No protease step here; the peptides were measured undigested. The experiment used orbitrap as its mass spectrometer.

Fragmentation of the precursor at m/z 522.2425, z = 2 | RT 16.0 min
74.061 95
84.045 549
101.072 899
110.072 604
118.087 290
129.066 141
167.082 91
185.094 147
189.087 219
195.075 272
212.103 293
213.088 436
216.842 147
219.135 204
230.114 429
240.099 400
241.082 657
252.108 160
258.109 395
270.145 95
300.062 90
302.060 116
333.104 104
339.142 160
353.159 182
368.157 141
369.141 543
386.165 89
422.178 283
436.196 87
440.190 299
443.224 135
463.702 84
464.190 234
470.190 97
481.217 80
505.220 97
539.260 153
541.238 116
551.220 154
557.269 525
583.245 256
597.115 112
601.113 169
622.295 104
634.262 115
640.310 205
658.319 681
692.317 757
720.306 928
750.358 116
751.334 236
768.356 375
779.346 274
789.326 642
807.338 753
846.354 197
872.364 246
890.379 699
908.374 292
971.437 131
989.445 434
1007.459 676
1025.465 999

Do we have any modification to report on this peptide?
None.

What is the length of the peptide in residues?
10 residues.

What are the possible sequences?
QEQTGGHSTV
Confidence: 99%

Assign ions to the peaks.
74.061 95 imm(T)
84.045 549 imm(E-H2O)
101.072 899 a1
110.072 604 imm(H)
118.087 290 y1
129.066 141 unassigned
167.082 91 unassigned
185.094 147 unassigned
189.087 219 internal-ST
195.075 272 unassigned
212.103 293 unassigned
213.088 436 unassigned
216.842 147 unassigned
219.135 204 y2
230.114 429 a2
240.099 400 b2-H2O
241.082 657 b2-NH3
252.108 160 internal-GGH
258.109 395 b2
270.145 95 unassigned
300.062 90 unassigned
302.060 116 unassigned
333.104 104 unassigned
339.142 160 internal-GGHS
353.159 182 internal-TGGH
368.157 141 b3-H2O
369.141 543 b3-NH3
386.165 89 b3
422.178 283 unassigned
436.196 87 unassigned
440.190 299 unassigned
443.224 135 y4
463.702 84 b9++
464.190 234 unassigned
470.190 97 b4-NH3
481.217 80 unassigned
505.220 97 unassigned
539.260 153 y6-H2O
541.238 116 unassigned
551.220 154 unassigned
557.269 525 y6
583.245 256 b6-H2O
597.115 112 unassigned
601.113 169 unassigned
622.295 104 unassigned
634.262 115 unassigned
640.310 205 y7-H2O
658.319 681 y7
692.317 757 unassigned
720.306 928 b7-H2O
750.358 116 unassigned
751.334 236 unassigned
768.356 375 y8-H2O
779.346 274 unassigned
789.326 642 unassigned
807.338 753 b8-H2O
846.354 197 unassigned
872.364 246 unassigned
890.379 699 unassigned
908.374 292 b9-H2O
971.437 131 unassigned
989.445 434 unassigned
1007.459 676 unassigned
1025.465 999 unassigned